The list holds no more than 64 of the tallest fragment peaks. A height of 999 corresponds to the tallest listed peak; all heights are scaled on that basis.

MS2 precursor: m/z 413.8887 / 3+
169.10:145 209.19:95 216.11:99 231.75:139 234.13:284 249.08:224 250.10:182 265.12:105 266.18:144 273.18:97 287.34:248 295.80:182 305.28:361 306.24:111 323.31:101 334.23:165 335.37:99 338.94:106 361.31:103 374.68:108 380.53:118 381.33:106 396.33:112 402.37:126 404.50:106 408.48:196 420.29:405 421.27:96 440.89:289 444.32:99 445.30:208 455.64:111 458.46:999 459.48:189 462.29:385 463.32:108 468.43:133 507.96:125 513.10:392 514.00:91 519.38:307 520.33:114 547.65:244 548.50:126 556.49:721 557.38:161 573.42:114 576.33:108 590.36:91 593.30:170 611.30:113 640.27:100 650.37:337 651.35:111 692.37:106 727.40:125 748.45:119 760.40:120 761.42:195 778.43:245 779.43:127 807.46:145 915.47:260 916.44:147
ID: KPVHQMVDASK - 0.99
Calculated monoisotopic mass: 1238.6441 Da | Precursor mass error: +0.1 ppm | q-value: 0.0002 | Precursor neutral mass: 1238.644 Da
Peaks accounted for: 458.46 is y_8^2+; 556.49 is y_10^2+; 420.29 is y_4; 462.29 is b_4; 305.28 is y_3; 650.37 is y_6; 519.38 is y_5; 234.13 is y_2; 915.47 is y_8; 778.43 is y_7; 445.30 is b_4-NH3; 295.80 is b_5^2+; 916.44 is y_8 isotope; 231.75 is b_4^2+; 468.43 is b_8^2+; 779.43 is y_7 isotope; 507.96 is y_9^2+; 520.33 is y_5 isotope; 651.35 is y_6 isotope; 463.32 is b_4 isotope; 361.31 is b_6^2+; 444.32 is b_4-H2O; 421.27 is y_4 isotope; 209.19 is b_2-NH3; 590.36 is b_5

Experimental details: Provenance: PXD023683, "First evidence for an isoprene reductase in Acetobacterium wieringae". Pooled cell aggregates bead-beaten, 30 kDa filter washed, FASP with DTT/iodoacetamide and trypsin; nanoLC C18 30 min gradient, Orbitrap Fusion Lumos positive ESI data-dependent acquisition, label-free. Recorded for this sample: organism: enrichment culture (Acetobacterium wieringae and Comamonas sp.); material: cells; medium: H2/bicarbonate minimal medium; treatment: isoprene; time: 10 days. Protease used: trypsin. Fragment spectra were generated by HCD and measured on Orbitrap Fusion Lumos. Fragment m/z values are accurate only to about 0.5.